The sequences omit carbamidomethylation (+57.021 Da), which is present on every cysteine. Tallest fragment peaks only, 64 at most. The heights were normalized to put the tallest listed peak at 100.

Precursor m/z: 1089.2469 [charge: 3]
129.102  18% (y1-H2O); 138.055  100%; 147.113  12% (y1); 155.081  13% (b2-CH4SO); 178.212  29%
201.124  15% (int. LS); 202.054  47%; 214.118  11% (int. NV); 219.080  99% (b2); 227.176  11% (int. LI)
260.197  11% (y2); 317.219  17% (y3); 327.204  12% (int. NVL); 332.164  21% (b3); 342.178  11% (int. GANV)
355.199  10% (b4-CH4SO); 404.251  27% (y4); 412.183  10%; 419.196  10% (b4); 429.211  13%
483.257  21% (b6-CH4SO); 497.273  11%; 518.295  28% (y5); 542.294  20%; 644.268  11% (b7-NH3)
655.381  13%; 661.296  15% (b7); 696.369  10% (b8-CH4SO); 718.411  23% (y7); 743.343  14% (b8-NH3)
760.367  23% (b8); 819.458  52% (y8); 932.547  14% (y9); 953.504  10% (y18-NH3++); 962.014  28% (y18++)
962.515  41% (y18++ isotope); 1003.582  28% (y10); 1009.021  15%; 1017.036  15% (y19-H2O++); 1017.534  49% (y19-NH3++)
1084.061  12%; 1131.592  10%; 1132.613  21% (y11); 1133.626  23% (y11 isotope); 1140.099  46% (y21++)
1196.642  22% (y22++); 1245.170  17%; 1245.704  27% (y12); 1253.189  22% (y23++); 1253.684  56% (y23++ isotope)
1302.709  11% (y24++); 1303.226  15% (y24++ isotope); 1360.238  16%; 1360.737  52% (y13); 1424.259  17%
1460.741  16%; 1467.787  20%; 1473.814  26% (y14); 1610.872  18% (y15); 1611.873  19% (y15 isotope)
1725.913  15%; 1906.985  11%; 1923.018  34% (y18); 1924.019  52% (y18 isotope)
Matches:
1) AM(ox)LSGANVLILDQPTNHLDLEAITSLNSGLK via the M+1 peak (more likely than not, 70%)
2) AM(ox)LSGANVLILDQPTN(deam)HLDLEAITSLNSGLK (less likely, 15%)

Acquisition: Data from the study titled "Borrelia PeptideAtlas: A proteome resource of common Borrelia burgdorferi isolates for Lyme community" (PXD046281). The specimen is from Borreliella burgdorferi.